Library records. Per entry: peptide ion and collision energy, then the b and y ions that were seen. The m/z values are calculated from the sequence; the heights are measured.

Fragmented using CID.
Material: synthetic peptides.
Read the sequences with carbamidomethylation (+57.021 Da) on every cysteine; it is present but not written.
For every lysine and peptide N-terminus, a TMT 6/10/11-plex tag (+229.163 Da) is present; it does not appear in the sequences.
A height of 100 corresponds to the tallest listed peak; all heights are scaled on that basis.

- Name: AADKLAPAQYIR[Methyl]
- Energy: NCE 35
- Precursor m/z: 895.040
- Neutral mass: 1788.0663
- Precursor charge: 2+
       m/z     RA [%] annotation
================================
   301.207          4         b1
   372.244          4         b2
   465.282          2         y3
   487.271         26         b3
   514.829          5       b6++
   563.355          1       b7++
   593.341          1         y4
   598.874          2       b8++
   651.908        100       y9++
   662.903         19       b9++
   664.378          3         y5
   709.422          6      y10++
   744.435         39      b10++
   761.430         28         y6
   800.977         22      b11++
   832.468         17         y7
   844.529         11         b4
   945.552         11         y8
   957.613         17         b5
  1028.651         30         b6
  1196.740          2         b8
  1302.810         27         y9
  1324.799          4         b9
  1417.836          3        y10
  1487.862          6        b10
  1488.874          6        y11
  1600.946          9        b11

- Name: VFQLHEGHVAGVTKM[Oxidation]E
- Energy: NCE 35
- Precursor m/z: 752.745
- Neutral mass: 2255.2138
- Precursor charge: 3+
       m/z     RA [%] annotation
================================
   329.239          3         b1
   427.758          3       b5++
   492.279         10       b6++
   520.790         15       b7++
   589.319        100       b8++
   604.366          8         b3
   608.831          8       y9++
   637.342          8      y10++
   638.854         64       b9++
   652.354         10         y3
   674.372         90      b10++
   701.864         10      y11++
   702.883         31      b11++
   717.450         21         b4
   770.393          3      y12++
   802.941          3      b13++
   826.935          5      y13++
   852.470          8         y5
   854.509         15         b5
   890.964          5      y14++
   909.491         36         y6
   964.499          5      y15++
   980.528         54         y7
   981.570         33      b14++
   983.551         18         b6
  1040.573         13         b7
  1079.597         15         y8

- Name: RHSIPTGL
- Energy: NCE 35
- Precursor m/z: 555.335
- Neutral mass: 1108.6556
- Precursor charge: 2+
       m/z     RA [%] annotation
================================
   189.123          1         y2
   290.171         15         y3
   362.703         26       y7++
   386.271         18         b1
   387.224         89         y4
   410.753         21       b5++
   461.277         22       b6++
   489.788         27       b7++
   500.308         27         y5
   523.330         11         b2
   610.362         12         b3
   723.446        100         b4
   724.399         41         y7

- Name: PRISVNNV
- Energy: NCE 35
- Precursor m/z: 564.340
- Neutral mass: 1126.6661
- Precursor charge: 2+
       m/z     RA [%] annotation
================================
   232.129          1         y2
   391.758          1       b5++
   401.233          2       y7++
   448.779          8       b6++
   483.324          6         b2
   505.801        100       b7++
   532.273          6         y5
   782.509          5         b5
   896.552          7         b6
  1010.594          2         b7

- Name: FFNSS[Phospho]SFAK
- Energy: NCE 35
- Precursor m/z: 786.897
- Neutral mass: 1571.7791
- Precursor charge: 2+
       m/z     RA [%] annotation
================================
   376.276         15         y1
   377.239          7         b1
   424.709          2       y5++
   447.313          5         y2
   524.307          4         b2
   525.247          1       y7++
   594.381          3         y3
   598.781        100       y8++
   638.350          5         b3
   681.413         14         y4
   725.382          7         b4
   848.412          2         y5
   935.444          1         y6
  1049.487          2         y7
  1126.481          2         b7
  1196.555          3         y8
  1197.518          4         b8

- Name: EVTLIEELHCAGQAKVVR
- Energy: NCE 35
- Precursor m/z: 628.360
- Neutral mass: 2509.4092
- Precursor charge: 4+
       m/z     RA [%] annotation
================================
   274.187          1         y2
   359.213          2         b1
   373.256          1         y3
   401.279          2       y5++
   452.257         36     y10+++
   458.281          5         b2
   465.308          1       y6++
   489.952         10     y11+++
   493.819         11       y7++
   529.338         23       y8++
   532.966          7     y12+++
   559.329         11         b3
   575.980         13     y13+++
   609.353         91       y9++
   613.675          9     y14+++
   647.366         11       b9++
   651.370          2     y15+++
   672.413         35         b4
   677.882        100      y10++
   685.052          3     y16+++
   713.394         13     b15+++
   718.075          3     y17+++
   727.382          9      b10++
   730.514          1         y4
   734.424         27      y11++
   746.417         11     b16+++
   762.900          4      b11++
   779.440          7     b17+++
   785.497         38         b5
   791.411          3      b12++
   798.946         23      y12++
   801.551          2         y5
   855.440          5      b13++
   863.467         31      y13++
   890.959          2      b14++
   914.540         12         b6
   920.009          7      y14++
   976.551          1      y15++
   986.631          2         y7
  1027.075          1      y16++
  1043.582         20         b7
  1057.668          2         y8
  1156.666         11         b8
  1217.699          1         y9